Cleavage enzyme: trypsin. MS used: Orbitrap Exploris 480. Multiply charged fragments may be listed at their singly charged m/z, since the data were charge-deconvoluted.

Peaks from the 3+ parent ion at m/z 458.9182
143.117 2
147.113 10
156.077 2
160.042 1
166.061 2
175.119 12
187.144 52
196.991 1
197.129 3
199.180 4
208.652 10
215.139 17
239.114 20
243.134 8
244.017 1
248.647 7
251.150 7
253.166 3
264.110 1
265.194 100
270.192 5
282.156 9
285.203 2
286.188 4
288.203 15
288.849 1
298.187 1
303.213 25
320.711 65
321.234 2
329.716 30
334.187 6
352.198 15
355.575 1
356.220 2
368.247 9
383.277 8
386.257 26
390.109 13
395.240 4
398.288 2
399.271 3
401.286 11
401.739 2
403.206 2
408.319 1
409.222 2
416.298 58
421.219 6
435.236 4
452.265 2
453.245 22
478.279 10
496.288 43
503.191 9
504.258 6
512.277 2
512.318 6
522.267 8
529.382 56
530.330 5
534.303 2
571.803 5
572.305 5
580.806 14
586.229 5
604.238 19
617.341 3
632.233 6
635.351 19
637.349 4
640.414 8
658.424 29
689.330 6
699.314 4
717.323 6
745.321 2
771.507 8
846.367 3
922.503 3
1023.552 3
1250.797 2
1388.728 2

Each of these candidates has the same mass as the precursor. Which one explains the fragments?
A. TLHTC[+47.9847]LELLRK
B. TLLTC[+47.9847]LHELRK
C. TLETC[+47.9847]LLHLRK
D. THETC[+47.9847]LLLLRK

The peptide is TLHTC[+47.9847]LELLRK (A).

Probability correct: 90%
Fragment ions:
147.113 y1
303.213 y2
416.298 y3
208.652 y3²⁺
529.382 y4
265.194 y4²⁺
658.424 y5
329.716 y5²⁺
771.507 y6
386.257 y6²⁺
922.503 y7
1023.552 y8
512.277 y8²⁺
580.806 y9²⁺
637.349 y10²⁺
215.139 b2
352.198 b3
453.245 b4
604.238 b5
717.323 b6
846.367 b7
285.203 y2-H2O
286.188 y2-NH3
398.288 y3-H2O
399.271 y3-NH3
640.414 y5-H2O
320.711 y5-H2O²⁺
571.803 y9-H2O²⁺
197.129 b2-H2O
334.187 b3-H2O
435.236 b4-H2O
586.229 b5-H2O
699.314 b6-H2O
187.144 a2
689.330 a6
239.114 HT internal
243.134 LE internal
251.150 LH internal
270.192 LR internal
356.220 LEL internal
383.277 LLR internal
390.109 HTC[+47.9847] internal
503.191 LHTC[+47.9847] internal
512.318 ELLR internal
572.305 y9-H2O²⁺ iso1